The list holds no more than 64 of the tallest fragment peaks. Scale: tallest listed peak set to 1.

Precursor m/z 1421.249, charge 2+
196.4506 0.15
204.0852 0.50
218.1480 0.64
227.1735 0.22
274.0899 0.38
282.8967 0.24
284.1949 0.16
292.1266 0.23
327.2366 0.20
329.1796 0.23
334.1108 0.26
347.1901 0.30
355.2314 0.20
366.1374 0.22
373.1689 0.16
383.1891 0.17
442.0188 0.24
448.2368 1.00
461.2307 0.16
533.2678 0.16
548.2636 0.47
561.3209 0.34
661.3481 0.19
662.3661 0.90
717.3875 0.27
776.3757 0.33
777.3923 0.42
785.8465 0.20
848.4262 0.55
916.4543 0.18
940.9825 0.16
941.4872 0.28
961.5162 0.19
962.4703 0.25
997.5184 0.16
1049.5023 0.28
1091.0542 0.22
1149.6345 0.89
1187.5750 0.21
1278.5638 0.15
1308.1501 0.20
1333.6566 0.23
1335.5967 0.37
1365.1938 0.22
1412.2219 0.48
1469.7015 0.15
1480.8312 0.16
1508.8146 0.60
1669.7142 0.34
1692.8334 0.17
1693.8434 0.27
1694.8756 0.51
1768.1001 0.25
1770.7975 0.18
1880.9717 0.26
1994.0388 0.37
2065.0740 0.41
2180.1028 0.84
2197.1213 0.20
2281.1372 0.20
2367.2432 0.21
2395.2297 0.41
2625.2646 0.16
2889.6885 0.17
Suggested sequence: LLGAYQAYLRPYVGEWLADTITEAK, probability 99%
Mods: none
Molecular formula: C133H201N31O38
Cleavages seen: 15 of 24
Neutral mass: 2840.483 Da
Peak annotations: y(2)+ = 218.1480 | b(2)+ = 227.1735 | b(3)+ = 284.1949 | int(YQ) = 292.1266 | a(4)+ = 327.2366 | y(3)-H2O+ = 329.1796 | y(3)+ = 347.1901 | b(4)+ = 355.2314 | y(4)+ = 448.2368 | y(5)+ = 561.3209 | y(6)+ = 662.3661 | b(7)+ = 717.3875 | y(7)+ = 777.3923 | y(8)+ = 848.4262 | y(16)-NH3++ = 916.4543 | b(16)++ = 940.9825 | b(16)++ 13C = 941.4872 | y(9)+ = 961.5162 | b(17)++ = 997.5184 | b(10)+ = 1149.6345 | y(23)++ = 1308.1501 | y(12)+ = 1333.6566 | p-H2O++ = 1412.2219 | b(13)+ = 1508.8146 | y(15)+ = 1692.8334 | y(15)+ 13C = 1693.8434 | b(15)+ = 1694.8756 | b(17)+ = 1994.0388 | b(18)+ = 2065.0740 | b(19)+ = 2180.1028 | b(20)+ = 2281.1372

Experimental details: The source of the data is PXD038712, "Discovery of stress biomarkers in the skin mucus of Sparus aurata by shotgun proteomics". Taxon: Sparus aurata. Sample details: material: skin mucus; treatment: hypoxia. Enzymatic digestion was performed using trypsin. Mass spectrometer: Q Exactive.